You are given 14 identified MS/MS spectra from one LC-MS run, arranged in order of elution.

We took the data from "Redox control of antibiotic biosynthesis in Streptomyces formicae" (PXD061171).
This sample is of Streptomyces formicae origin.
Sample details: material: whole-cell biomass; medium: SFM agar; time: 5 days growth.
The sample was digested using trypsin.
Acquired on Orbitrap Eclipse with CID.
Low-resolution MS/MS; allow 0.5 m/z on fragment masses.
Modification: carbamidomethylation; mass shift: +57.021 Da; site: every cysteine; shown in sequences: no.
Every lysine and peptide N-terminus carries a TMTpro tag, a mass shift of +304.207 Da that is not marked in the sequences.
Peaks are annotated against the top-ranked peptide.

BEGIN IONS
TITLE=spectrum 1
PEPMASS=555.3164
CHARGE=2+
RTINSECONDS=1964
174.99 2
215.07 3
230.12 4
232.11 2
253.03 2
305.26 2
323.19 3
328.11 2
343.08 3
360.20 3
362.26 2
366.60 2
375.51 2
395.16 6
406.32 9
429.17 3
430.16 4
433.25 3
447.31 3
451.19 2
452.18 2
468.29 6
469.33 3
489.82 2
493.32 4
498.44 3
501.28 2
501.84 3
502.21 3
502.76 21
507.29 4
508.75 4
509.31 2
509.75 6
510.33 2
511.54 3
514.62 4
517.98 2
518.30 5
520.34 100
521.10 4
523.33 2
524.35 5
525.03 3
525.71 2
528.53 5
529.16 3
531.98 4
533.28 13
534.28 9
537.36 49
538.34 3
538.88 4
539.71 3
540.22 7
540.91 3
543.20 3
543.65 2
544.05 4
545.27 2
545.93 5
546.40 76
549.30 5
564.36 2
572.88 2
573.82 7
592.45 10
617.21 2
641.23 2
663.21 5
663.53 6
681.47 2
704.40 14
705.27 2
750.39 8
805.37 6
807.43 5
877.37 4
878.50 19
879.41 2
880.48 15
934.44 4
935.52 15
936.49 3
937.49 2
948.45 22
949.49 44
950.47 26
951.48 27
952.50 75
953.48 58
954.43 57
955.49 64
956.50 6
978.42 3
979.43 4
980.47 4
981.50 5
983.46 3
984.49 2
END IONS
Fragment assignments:
y2	232.11
y4	360.20
b1	406.32
y5	447.31
b2	493.32
y6-NH3	501.28
y6	518.30
precursor-H2O^2+	546.40
a3	564.36
b3	592.45
y8	704.40
y8 isotope	705.27
b5	750.39
b6	807.43
b7	878.50
b7 isotope	879.41
b8	935.52
b8 isotope	936.49
Matches:
* TSVASGAGR (prob. 0.90)

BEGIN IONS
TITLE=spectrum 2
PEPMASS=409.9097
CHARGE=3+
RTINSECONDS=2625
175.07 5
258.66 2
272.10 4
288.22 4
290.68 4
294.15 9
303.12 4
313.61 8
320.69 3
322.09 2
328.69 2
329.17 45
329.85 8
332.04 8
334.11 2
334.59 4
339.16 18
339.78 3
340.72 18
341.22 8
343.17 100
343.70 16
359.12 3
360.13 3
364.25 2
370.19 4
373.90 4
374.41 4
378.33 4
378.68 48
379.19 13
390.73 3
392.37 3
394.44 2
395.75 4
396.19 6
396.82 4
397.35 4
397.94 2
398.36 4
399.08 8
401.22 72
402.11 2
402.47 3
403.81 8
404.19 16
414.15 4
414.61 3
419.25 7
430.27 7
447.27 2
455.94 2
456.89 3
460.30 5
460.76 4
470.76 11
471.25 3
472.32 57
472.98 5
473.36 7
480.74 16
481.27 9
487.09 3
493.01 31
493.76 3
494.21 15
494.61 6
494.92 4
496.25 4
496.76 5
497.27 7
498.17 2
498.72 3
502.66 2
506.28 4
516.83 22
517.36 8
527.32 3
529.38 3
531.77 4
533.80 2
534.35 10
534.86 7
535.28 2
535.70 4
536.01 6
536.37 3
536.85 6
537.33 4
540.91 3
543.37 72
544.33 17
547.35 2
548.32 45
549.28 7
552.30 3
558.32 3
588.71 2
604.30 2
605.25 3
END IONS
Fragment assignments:
y1	175.07
y2	288.22
y6^2+	340.72
b3^2+	343.17
b4^2+	378.68
y3	401.22
y3 isotope	402.11
precursor-H2O^3+	404.19
b1	419.25
b6^2+	470.76
y4	472.32
y5	543.37
y5 isotope	544.33
b2	548.32
b2 isotope	549.28
Matches:
* NEHAALLR (prob. 0.99)

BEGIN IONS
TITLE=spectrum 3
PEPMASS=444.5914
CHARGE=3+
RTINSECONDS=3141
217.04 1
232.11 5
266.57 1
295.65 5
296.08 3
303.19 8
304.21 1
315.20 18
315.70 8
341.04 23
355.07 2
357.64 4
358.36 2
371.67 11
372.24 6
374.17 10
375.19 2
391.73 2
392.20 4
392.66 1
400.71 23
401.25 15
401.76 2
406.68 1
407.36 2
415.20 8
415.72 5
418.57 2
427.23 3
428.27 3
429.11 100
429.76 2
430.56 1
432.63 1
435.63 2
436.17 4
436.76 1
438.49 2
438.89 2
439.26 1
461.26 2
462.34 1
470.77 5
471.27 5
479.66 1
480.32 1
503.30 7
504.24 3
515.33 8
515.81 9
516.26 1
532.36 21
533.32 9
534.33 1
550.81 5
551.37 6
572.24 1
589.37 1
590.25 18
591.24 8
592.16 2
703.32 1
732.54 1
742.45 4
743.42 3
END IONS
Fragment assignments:
y2	232.11
y6^2+	295.65
y3	303.19
b4^2+	315.20
b5^2+	371.67
y4	374.17
y4 isotope	375.19
y8^2+	400.71
b2	461.26
y5	503.30
b3	532.36
b3 isotope	533.32
b9^2+	550.81
y6	590.25
y6 isotope	591.24
b5	742.45
Matches:
* GVAPISEAAGR (prob. 0.99)

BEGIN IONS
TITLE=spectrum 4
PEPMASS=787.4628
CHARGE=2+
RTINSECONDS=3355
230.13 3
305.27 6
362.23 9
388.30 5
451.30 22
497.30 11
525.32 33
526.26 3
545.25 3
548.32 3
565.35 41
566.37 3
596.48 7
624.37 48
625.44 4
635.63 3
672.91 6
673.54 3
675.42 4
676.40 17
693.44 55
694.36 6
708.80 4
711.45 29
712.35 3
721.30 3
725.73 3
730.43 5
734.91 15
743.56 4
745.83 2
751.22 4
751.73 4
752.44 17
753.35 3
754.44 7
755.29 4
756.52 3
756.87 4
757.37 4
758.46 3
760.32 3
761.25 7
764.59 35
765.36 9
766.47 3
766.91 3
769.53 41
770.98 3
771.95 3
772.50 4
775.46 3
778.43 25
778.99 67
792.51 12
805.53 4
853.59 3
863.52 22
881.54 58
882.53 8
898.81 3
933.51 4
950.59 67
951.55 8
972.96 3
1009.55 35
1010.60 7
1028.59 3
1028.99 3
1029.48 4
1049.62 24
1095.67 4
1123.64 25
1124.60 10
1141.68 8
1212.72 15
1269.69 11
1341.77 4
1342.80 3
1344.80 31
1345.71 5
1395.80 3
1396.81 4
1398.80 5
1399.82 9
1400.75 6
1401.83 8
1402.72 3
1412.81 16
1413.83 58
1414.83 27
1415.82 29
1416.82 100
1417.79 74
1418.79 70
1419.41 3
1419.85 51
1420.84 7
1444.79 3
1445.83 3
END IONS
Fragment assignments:
b1	362.23
y1	451.30
a2	497.30
b2	525.32
b2 isotope	526.26
y2-NH3	548.32
y2	565.35
y2 isotope	566.37
a3	596.48
b3	624.37
b3 isotope	625.44
y3-H2O	675.42
y3-NH3	676.40
y3	693.44
y3 isotope	694.36
b4	711.45
b4 isotope	712.35
a5	754.44
y4-NH3	775.46
precursor-H2O^2+	778.43
y4	792.51
y5	863.52
b6	881.54
b6 isotope	882.53
y6-NH3	933.51
y6	950.59
y6 isotope	951.55
b7	1009.55
b7 isotope	1010.60
y7	1049.62
a8	1095.67
b8	1123.64
b8 isotope	1124.60
y8	1212.72
Matches:
* GYVSAVQNK (prob. 0.99)

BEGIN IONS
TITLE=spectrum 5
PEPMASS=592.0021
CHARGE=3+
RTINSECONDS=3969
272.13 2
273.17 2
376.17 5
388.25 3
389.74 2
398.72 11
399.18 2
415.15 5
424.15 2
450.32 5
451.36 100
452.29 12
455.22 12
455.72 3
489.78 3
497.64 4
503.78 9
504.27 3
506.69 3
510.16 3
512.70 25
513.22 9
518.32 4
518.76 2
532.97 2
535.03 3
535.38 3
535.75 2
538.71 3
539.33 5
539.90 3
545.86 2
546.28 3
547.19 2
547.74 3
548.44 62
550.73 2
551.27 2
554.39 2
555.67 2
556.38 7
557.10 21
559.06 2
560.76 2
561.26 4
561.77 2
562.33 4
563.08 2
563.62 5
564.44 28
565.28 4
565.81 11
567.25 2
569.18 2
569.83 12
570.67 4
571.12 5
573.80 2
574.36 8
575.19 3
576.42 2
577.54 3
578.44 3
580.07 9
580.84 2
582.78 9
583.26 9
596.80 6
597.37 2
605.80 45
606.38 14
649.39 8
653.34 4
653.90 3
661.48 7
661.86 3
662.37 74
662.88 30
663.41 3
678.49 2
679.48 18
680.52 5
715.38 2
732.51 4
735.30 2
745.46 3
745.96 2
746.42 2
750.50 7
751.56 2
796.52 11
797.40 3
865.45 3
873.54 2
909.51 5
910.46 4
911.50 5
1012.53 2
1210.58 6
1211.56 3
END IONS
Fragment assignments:
b5^2+	398.72
y1	451.36
y1 isotope	452.29
b6^2+	455.22
y6^2+	489.78
b7-H2O^2+	503.78
b7^2+	512.70
b8^2+	548.44
y2	564.44
y2 isotope	565.28
b9^2+	605.80
y3-H2O	661.48
b10^2+	662.37
y3	679.48
y3 isotope	680.52
y4-H2O	732.51
y4	750.50
y4 isotope	751.56
b5	796.52
b5 isotope	797.40
y5	865.45
b6	909.51
b9	1210.58
b9 isotope	1211.56
Matches:
* ATTAM[Oxidation]LDADLK (prob. 0.99)

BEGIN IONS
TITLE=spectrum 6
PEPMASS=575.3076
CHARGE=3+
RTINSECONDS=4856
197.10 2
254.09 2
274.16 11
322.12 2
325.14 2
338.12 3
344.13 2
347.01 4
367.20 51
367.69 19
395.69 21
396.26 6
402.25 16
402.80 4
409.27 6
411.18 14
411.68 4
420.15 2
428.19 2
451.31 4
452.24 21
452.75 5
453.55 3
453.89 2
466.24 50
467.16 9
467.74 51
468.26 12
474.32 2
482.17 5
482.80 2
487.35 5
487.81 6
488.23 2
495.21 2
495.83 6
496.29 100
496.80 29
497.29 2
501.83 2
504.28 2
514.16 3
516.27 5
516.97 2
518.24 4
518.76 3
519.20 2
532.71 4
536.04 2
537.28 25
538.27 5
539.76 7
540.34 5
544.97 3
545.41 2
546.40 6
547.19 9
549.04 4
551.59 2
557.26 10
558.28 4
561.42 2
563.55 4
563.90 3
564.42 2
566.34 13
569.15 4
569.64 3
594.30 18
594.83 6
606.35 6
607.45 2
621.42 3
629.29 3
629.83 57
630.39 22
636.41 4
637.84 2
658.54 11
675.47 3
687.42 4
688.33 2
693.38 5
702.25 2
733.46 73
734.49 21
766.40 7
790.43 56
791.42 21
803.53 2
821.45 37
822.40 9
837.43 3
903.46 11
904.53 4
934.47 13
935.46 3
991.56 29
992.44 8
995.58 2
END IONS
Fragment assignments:
y7^2+	367.20
y8^2+	395.69
y3	409.27
b4^2+	411.18
b1	420.15
y9^2+	452.24
y4	466.24
y4 isotope	467.16
b5^2+	467.74
b6^2+	496.29
y10^2+	516.27
y5	537.28
y5 isotope	538.27
b8^2+	594.30
b2	606.35
b2 isotope	607.45
b9^2+	629.83
y6	636.41
b10^2+	658.54
b3	693.38
y7	733.46
y7 isotope	734.49
y8	790.43
y8 isotope	791.42
b4	821.45
b4 isotope	822.40
y9	903.46
y9 isotope	904.53
b5	934.47
b5 isotope	935.46
b6	991.56
b6 isotope	992.44
Matches:
* DWSQLGPVAGSFR (prob. 0.99)

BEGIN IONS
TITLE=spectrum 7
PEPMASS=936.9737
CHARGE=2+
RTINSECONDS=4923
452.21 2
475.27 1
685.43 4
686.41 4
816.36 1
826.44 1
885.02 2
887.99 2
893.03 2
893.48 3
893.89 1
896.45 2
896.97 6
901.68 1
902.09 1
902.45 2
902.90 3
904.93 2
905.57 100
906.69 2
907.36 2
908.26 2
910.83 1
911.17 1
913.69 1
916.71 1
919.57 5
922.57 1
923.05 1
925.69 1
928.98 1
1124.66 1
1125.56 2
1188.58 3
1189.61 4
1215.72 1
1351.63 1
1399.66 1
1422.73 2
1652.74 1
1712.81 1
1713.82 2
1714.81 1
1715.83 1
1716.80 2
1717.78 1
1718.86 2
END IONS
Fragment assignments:
y5	685.43
b7	1188.58
Matches:
* FANQM[Oxidation]FEPIWNR (prob. 0.90)

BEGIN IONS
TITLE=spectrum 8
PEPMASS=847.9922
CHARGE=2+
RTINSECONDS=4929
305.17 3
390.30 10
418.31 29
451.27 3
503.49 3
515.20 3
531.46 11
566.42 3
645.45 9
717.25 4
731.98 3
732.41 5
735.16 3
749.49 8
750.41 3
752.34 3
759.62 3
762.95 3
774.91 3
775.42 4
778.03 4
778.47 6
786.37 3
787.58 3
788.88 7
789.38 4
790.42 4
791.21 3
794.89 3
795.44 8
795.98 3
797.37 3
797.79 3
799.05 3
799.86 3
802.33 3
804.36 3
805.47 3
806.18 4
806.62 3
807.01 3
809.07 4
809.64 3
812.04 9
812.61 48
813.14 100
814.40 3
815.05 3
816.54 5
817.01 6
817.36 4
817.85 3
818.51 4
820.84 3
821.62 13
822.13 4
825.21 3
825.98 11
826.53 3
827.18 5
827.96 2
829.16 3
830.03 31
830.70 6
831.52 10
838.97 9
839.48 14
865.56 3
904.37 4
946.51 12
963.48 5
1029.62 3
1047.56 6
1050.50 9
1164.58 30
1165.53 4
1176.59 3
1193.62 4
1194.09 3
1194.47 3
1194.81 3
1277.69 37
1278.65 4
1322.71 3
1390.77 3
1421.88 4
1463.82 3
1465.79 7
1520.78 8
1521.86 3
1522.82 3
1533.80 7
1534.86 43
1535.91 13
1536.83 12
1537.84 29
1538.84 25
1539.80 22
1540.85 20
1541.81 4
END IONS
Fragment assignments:
a1	390.30
b1	418.31
a2	503.49
b2	531.46
b3	645.45
y6	749.49
y6 isotope	750.41
y7-NH3	831.52
precursor-H2O^2+	838.97
b6	946.51
y8	963.48
b7-H2O	1029.62
b7	1047.56
y9	1050.50
y10	1164.58
y10 isotope	1165.53
b8-H2O	1176.59
y11	1277.69
y11 isotope	1278.65
b9	1322.71
b10	1421.88
b11	1520.78
b11 isotope	1521.86
Matches:
* LINSDVTFQVVR (prob. 0.99)

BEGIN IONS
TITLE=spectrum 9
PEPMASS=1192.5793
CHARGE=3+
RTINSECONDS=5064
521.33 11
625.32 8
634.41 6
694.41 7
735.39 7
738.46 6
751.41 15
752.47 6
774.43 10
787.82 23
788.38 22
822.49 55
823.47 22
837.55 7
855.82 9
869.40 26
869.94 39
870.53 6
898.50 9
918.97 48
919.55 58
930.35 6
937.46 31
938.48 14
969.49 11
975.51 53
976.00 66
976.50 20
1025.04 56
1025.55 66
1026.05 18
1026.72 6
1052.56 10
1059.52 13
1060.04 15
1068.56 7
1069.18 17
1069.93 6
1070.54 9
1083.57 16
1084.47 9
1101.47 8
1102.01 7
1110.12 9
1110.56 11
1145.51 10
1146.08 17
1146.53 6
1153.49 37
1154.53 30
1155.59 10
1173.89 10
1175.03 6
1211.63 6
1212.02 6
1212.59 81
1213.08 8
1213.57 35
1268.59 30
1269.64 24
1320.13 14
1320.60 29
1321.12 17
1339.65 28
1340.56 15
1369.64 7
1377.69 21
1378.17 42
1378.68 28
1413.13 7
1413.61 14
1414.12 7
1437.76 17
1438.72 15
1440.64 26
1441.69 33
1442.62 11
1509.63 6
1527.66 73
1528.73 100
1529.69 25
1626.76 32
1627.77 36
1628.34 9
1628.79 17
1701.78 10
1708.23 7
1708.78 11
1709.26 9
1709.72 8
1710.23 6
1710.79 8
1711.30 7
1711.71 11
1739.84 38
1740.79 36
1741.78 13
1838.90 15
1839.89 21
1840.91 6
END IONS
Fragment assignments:
b2	521.33
b3	634.41
y5	694.41
b4	735.39
y6	751.41
y6 isotope	752.47
b12^2+	787.82
y7	822.49
y7 isotope	823.47
b13^2+	869.40
b5	898.50
b14^2+	918.97
y8	937.46
y8 isotope	938.48
b6	969.49
b15^2+	976.00
b16^2+	1025.04
y9	1052.56
b17-H2O^2+	1059.52
b17^2+	1068.56
y19^2+	1069.93
b7	1083.57
b7 isotope	1084.47
b18-H2O^2+	1110.12
b19-NH3^2+ or b19-H2O^2+	1146.08
y10	1153.49
b20^2+	1212.02
b8	1212.59
y11	1268.59
y11 isotope	1269.64
b22^2+	1320.60
y12	1339.65
y12 isotope	1340.56
b23^2+	1377.69
b24^2+	1413.61
b11	1437.76
b11 isotope	1438.72
y13	1440.64
b25^2+	1441.69
y14-H2O	1509.63
y14	1527.66
y15	1626.76
b28^2+	1627.77
b29^2+	1701.78
y16	1739.84
y16 isotope	1740.79
y17	1838.90
Matches:
* TDITYANEPGAHYVLVSTADTDDAGPFQFR (prob. 0.99)

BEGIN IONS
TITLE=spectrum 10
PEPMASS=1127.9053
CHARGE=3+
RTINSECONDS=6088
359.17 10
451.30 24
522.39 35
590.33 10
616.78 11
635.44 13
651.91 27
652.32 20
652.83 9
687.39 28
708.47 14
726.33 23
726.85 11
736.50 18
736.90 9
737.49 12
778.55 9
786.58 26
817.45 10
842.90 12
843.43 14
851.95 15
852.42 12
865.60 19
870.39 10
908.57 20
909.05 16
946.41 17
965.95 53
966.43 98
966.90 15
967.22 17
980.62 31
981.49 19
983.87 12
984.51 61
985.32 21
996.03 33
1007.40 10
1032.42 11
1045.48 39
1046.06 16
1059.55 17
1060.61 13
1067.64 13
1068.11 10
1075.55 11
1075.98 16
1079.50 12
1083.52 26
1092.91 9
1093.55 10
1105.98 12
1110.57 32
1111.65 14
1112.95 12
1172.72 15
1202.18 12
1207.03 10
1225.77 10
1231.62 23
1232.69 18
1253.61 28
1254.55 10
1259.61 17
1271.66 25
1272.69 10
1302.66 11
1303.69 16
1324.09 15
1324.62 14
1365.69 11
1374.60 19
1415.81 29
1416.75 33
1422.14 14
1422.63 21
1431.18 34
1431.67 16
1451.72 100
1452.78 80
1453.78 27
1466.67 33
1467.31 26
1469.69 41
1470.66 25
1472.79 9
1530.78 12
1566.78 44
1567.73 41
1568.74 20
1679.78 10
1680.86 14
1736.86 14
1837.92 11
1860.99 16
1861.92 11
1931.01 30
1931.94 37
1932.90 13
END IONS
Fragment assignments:
y1	451.30
y2	522.39
y3	635.44
b9^2+	651.91
b10^2+	708.47
y4	736.50
b11^2+	736.90
b12-H2O^2+	778.55
b4	817.45
b13^2+	851.95
y5	865.60
b14^2+	908.57
b15^2+	966.43
y6	980.62
y6 isotope	981.49
y15^2+	983.87
b6	1059.55
b6 isotope	1060.61
y17^2+	1075.98
y7	1111.65
y8	1225.77
b8	1231.62
b8 isotope	1232.69
b9	1302.66
b10	1415.81
b23^2+	1431.18
y10	1451.72
y10 isotope	1452.78
b24^2+	1466.67
b11	1472.79
y11	1566.78
y11 isotope	1567.73
y12	1679.78
b15	1931.01
b15 isotope	1931.94
Matches:
* HFLDELGDALGTELDPENMDETLAK (prob. 0.99)

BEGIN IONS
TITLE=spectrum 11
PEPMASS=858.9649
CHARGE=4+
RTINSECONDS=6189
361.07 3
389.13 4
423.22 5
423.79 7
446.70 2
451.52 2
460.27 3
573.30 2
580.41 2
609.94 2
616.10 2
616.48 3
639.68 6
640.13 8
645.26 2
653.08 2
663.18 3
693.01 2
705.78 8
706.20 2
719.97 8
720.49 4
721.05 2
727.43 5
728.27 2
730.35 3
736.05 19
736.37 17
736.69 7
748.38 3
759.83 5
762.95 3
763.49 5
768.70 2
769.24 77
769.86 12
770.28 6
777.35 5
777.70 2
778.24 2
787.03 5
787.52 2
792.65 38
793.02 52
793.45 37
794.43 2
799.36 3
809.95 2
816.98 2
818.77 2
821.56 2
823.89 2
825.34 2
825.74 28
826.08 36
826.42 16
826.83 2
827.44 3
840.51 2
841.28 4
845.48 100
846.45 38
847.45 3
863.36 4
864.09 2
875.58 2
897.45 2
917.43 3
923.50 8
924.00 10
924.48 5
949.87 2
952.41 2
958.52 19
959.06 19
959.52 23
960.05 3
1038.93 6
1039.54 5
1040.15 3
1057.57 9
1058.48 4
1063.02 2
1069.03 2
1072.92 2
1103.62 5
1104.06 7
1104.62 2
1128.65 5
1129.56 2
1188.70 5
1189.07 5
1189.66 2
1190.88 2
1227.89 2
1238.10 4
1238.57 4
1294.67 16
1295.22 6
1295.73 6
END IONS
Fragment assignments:
y6-H2O	730.35
y6	748.38
y7	845.48
y7 isotope	846.45
b11^2+	924.00
y8	958.52
b12^2+	959.52
y9	1057.57
y9 isotope	1058.48
b14^2+	1103.62
y10	1128.65
y10 isotope	1129.56
b16^2+	1188.70
b18^2+	1294.67
Matches:
* LAFALADKDYEACEVAVLPPFTDLR (prob. 0.99)

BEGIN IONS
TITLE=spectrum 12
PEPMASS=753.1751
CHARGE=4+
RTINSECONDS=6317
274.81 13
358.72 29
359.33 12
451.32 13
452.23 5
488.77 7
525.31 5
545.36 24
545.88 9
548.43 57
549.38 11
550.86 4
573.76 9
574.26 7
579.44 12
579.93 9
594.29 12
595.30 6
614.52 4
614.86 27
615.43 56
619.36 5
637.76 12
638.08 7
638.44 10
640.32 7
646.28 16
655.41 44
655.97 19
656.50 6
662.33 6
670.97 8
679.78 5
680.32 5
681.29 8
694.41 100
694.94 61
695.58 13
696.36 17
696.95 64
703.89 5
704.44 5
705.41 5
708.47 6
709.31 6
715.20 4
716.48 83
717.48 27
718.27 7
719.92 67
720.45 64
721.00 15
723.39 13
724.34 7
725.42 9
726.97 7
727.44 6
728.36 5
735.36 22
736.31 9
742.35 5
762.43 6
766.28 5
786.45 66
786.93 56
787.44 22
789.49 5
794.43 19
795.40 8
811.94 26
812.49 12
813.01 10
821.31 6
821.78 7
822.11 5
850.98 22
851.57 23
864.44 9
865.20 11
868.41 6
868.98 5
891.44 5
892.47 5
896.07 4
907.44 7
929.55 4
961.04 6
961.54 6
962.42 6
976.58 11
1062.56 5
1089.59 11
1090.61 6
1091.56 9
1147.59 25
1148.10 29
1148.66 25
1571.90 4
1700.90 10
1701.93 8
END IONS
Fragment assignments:
y2^2+	274.81
y4^2+	358.72
y1	451.32
y1 isotope	452.23
y7^2+	525.31
b8^2+ or b3-NH3	545.36
y2	548.43
y2 isotope	549.38
y3	619.36
y9^2+	655.41
b11^2+	694.41
y4	716.48
y4 isotope	717.48
y10^2+	719.92
b13^2+	786.45
y12^2+	811.94
b14^2+	850.98
y15^2+	961.04
b7	976.58
b17^2+	1062.56
b8	1089.59
b8 isotope	1090.61
b18^2+	1091.56
b19^2+	1148.10
b13	1571.90
b14	1700.90
b14 isotope	1701.93
Matches:
* GTVDEGLLGQLLAEPYYGLPAPK (prob. 0.99)

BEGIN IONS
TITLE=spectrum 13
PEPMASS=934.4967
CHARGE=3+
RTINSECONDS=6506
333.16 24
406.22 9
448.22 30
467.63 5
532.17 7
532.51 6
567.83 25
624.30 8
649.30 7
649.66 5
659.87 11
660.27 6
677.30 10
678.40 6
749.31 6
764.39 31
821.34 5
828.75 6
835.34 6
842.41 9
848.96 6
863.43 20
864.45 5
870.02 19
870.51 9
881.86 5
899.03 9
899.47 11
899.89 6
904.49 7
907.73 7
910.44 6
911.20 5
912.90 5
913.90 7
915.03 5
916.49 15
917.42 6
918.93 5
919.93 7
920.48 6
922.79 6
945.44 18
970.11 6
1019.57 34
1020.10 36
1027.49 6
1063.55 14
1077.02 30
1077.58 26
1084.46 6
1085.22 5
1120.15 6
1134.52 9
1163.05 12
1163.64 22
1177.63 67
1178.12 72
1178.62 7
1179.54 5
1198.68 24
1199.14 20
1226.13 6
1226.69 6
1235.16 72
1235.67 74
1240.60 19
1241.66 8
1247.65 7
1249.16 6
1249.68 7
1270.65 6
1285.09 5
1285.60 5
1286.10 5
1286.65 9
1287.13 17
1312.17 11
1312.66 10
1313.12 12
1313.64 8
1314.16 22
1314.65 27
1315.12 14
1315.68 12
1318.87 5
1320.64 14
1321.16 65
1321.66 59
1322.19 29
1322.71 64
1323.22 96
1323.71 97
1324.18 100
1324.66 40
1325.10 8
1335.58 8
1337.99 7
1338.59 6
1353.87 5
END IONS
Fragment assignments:
y3	333.16
b1	406.22
y4	448.22
b4	649.30
y6	749.31
b5	764.39
b6	863.43
b6 isotope	864.45
y16^2+	870.02
b7-H2O	916.49
b7-H2O isotope	917.42
y8	945.44
y18^2+	970.11
y19^2+	1019.57
b8	1063.55
y20^2+	1077.02
b19^2+	1120.15
b9 or y21^2+	1134.52
y22^2+	1163.05
b20^2+	1178.12
y23^2+	1198.68
b21^2+	1235.16
y11-NH3	1240.60
y11-NH3 isotope	1241.66
b10	1247.65
b22^2+	1270.65
b23^2+	1314.65
b11	1318.87
Matches:
* TAGDDVAEALALLGVRPVWDDASR (prob. 0.99)

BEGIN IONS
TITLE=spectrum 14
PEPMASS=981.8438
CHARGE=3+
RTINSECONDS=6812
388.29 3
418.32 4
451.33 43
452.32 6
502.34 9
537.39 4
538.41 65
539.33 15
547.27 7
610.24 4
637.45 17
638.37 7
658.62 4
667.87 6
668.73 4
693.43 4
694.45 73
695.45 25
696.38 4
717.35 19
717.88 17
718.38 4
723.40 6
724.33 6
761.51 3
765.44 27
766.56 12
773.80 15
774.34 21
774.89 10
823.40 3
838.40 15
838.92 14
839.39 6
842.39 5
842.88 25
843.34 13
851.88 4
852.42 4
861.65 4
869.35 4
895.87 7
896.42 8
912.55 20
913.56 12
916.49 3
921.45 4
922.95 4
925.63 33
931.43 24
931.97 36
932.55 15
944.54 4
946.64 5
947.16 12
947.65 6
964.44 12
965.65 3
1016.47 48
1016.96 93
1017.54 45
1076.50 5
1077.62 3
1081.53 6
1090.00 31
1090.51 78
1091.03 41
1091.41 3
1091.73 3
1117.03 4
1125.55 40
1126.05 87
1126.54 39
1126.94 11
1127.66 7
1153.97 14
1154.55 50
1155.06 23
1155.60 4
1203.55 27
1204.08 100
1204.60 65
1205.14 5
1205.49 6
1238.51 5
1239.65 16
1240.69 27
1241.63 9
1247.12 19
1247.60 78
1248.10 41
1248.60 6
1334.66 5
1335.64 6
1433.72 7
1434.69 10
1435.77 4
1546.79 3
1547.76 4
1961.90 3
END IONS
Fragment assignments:
b1	418.32
y1	451.33
y1 isotope	452.32
y2	538.41
y2 isotope	539.33
b2	547.27
y3	637.45
y3 isotope	638.37
y4	694.45
y4 isotope	695.45
b10^2+	717.35
y5	765.44
y5 isotope	766.56
b11^2+	774.34
b12^2+	838.40
b13^2+	895.87
y6	912.55
y6 isotope	913.56
y15-H2O^2+	925.63
b14^2+	931.43
b16^2+	1016.96
b7	1076.50
b7 isotope	1077.62
b17^2+	1090.51
b18^2+	1125.55
b19^2+	1154.55
b20^2+	1204.08
b21^2+	1247.60
b9	1334.66
b10	1433.72
b11	1546.79
b11 isotope	1547.76
Matches:
* LEPDDAMEEVLEDAVAFAGVSK (prob. 0.90)